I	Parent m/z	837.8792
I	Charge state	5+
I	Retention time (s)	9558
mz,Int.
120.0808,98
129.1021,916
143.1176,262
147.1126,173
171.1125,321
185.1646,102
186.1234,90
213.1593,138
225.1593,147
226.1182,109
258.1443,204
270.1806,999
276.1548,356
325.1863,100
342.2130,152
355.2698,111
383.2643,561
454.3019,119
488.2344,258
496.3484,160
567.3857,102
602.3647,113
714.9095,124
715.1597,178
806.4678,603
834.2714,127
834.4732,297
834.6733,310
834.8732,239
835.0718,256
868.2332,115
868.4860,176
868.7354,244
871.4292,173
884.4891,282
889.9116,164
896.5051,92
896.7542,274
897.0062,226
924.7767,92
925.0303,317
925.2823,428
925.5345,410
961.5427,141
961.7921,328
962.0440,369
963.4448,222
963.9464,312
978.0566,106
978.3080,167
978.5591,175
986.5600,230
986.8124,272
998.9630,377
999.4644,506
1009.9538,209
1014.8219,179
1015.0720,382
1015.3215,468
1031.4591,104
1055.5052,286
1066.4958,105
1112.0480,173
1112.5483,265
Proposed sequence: KNVFIIGATNRPDIIDPAILRPGRLDQLIYIPLPDEK at M+1 (tentative, 60%)
Measured neutral mass: 4184.360 Da (M+1 peak)
Explained peaks:
immonium F: 120.0808
y1-H2O: 129.1021
y1: 147.1126
b2-NH3: 226.1182
y2-H2O: 258.1443
y2: 276.1548
b3-NH3: 325.1863
b3: 342.2130
y4: 488.2344
b5: 602.3647
y21^3: 806.4678
p-NH3^5: 834.2714
p-NH3^5 13C: 834.4732
p-NH3^5 13C2: 834.6733
p-NH3^5 13C3: 834.8732
b16^2: 884.4891

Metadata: Organism: Homo sapiens. Proteolysis was carried out with trypsin. MS2 fragmentation method: HCD.